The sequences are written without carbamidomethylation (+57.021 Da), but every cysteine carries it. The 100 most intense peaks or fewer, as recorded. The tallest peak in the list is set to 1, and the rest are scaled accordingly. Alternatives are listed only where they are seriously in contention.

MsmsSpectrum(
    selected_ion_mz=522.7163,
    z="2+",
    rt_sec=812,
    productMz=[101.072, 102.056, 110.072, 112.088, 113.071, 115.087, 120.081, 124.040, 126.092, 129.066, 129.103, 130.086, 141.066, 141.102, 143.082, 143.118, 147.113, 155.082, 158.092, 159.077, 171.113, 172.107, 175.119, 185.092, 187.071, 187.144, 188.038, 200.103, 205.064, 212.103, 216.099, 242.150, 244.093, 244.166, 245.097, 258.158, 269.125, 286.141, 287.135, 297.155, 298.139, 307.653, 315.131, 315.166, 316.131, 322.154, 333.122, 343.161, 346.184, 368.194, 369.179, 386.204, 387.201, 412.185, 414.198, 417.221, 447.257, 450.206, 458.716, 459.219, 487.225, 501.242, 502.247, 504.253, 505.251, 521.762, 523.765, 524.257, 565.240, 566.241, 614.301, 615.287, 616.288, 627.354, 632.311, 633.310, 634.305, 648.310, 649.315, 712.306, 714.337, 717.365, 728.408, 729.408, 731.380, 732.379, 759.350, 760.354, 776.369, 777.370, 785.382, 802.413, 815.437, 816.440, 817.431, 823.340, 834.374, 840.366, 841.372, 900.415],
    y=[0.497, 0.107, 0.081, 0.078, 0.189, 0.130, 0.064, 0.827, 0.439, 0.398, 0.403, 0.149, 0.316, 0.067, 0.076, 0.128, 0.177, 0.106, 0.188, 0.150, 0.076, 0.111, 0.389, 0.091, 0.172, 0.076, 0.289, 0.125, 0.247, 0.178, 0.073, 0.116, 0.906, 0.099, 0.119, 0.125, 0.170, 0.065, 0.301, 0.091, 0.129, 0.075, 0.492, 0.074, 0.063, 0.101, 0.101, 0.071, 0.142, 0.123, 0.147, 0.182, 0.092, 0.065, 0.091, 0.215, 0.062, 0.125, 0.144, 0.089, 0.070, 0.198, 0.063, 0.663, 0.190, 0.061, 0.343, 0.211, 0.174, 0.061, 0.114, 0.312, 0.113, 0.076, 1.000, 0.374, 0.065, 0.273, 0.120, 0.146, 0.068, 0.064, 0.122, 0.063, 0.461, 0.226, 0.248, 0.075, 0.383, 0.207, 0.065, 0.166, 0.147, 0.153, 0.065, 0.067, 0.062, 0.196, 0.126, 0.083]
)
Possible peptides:
* GM(ox)QFNEM(ox)R 0.90
Elemental formula: C41H65N13O15S2; Calculated mass: 1043.4165 Da; Precursor mass error: +1.5 ppm; Explained intensity: 24%; Taxon: Chlorella vulgaris; Measured neutral mass: 1043.418 Da; Residues the ladder does not order: G1-M2, N5-E6
Fragment assignments:
  175.12 y1
  322.15 y2
  565.24 y4
  712.31 y5
  840.37 y6
  205.06 b2
  333.12 b3
  158.09 y1-17
  258.16 y2-64
  387.20 y3-64
  501.24 y4-64
  648.31 y5-64
  776.37 y6-64
  823.34 y6-17
  141.07 b2-64
  269.13 b3-64
  101.07 imm(Q)
  102.06 imm(E)
  112.09 imm(R-17)
  120.08 imm(F)
  502.25 y4-64 M+1
  566.24 y4 M+1
  649.32 y5-64 M+1
  777.37 y6-64 M+1
  841.37 y6 M+1
Probable co-eluting peptide: AGDAVQSAGNR [z=2] - b2 129.07, b3 244.09, b4 315.13, y3 346.18, b5 414.20, y4 417.22, y5 504.25, y6 632.31, y7 731.38, y8 802.41

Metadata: The sample comes from Chlorella vulgaris. Peptides were produced with trypsin as the protease. Spectra from Q Exactive, fragmentation method HCD.